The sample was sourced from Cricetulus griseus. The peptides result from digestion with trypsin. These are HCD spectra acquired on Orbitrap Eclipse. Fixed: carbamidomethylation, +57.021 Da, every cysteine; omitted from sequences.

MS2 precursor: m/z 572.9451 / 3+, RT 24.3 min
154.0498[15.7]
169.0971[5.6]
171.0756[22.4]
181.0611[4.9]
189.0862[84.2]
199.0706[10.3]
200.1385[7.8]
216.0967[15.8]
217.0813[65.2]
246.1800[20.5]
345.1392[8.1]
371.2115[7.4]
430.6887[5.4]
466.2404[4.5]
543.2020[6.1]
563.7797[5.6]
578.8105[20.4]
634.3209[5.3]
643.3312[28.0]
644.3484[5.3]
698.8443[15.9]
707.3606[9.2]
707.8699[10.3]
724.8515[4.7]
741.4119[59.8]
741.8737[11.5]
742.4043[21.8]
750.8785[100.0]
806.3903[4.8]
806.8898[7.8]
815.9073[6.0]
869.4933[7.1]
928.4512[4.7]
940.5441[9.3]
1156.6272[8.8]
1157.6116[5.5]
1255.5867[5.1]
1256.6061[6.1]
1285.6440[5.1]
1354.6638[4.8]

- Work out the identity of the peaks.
  169.0971 (internal PA) | 189.0862 (a2) | 199.0706 (b2-H2O) | 200.1385 (internal AK) | 216.0967 (internal SQ) | 217.0813 (b2) | 246.1800 (y2) | 345.1392 (internal ESQ) | 371.2115 (y7²⁺) | 543.2020 (b5-H2O) | 578.8105 (y11²⁺) | 634.3209 (y12-H2O²⁺) | 643.3312 (y12²⁺) | 698.8443 (y13-NH3²⁺) | 707.3606 (y13²⁺) | 741.4119 (y7) | 741.8737 (y14-H2O²⁺) | 750.8785 (y14²⁺) | 806.3903 (y15-H2O²⁺) | 806.8898 (y15-NH3²⁺) | 940.5441 (y9) | 1156.6272 (y11) | 1285.6440 (y12)

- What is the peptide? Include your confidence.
  SESQESEAKPAPTEVK
How sure: 0.99

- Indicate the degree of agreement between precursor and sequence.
  The calculated m/z comes out at 572.9477, for an error of -4.6 ppm.

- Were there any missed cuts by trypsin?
  There are none.

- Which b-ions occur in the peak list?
  b2.